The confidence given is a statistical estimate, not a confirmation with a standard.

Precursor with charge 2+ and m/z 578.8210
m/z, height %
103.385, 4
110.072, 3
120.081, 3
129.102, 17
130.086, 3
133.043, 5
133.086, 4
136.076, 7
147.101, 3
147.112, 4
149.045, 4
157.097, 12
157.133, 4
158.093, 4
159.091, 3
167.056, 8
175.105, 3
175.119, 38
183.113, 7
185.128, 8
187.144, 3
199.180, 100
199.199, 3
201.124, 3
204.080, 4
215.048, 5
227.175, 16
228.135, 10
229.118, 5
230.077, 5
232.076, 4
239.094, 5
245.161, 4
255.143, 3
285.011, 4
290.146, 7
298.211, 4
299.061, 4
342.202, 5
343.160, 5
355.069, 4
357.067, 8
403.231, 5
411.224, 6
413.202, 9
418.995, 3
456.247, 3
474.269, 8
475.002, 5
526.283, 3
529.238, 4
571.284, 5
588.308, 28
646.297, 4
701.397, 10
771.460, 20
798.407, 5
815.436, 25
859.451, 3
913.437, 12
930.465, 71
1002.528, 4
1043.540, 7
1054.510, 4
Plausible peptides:
  LIDNLNALDR (prob. 0.99)
Mods: none
Theoretical neutral mass: 1155.6248 Da
Error: +2.3 ppm
Matched intensity: 65%
Cleavage: one end was not made by the enzyme
Residues whose order the peaks leave open: none
Labelled peaks:
- 199.180: a2
- 930.465: y8
- 175.119: y1
- 588.308: y5
- 815.436: y7
- 227.175: b2
- 913.437: y8-NH3
- 228.135: internal NL
- 701.397: y6
- 474.269: y4
- 185.128: internal AL
- 1043.540: y9
- 290.146: y2
- 343.160: internal IDN
- 571.284: y5-NH3
- 403.231: y3
- 230.077: internal DN
- 229.118: internal ID
- 798.407: y7-NH3
- 342.202: b3
- 157.133: internal AL-CO
- 158.093: y1-NH3
- 201.124: internal ID-CO
- 456.247: b4

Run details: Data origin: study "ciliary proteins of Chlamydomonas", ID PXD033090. Sample from Chlamydomonas reinhardtii. The sample: strain: 21gr (CC-1690, mt+); genotype: wild type; material: cilia. Enzyme: trypsin. Instrument: Q Exactive HF, HCD.